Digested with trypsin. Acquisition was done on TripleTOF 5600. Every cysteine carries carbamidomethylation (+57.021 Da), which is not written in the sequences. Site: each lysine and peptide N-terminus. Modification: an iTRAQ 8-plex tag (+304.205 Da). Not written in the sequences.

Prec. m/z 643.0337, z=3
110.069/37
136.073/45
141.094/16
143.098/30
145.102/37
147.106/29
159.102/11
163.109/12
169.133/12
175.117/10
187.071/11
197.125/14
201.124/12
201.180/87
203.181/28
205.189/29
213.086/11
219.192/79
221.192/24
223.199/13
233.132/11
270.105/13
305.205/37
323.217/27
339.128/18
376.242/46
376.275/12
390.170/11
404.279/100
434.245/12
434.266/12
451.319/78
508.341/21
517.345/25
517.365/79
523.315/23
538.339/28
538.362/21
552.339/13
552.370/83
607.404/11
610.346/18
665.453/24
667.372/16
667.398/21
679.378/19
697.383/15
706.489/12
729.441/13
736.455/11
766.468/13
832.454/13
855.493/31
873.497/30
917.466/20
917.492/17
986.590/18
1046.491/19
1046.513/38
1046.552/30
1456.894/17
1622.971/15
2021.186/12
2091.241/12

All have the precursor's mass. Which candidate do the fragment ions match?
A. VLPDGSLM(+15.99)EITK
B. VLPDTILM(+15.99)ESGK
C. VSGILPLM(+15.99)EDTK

A, i.e. VLPDGSLM(+15.99)EITK.

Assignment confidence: 0.99
Fragment assignments:
y1	451.319
y2	552.370
y3	665.453
b1	404.279
b2	517.365
b4	729.441
b6	873.497
b7	986.590
b6-H2O	855.493
int LM(+15.99)E	390.170
Likely co-fragmented peptide: AFSSYGEIVESK/3 at m/z 642.35, with b3 610.346, y3 667.398, b4 697.383, y4 766.468, b6 917.466, b7 1046.513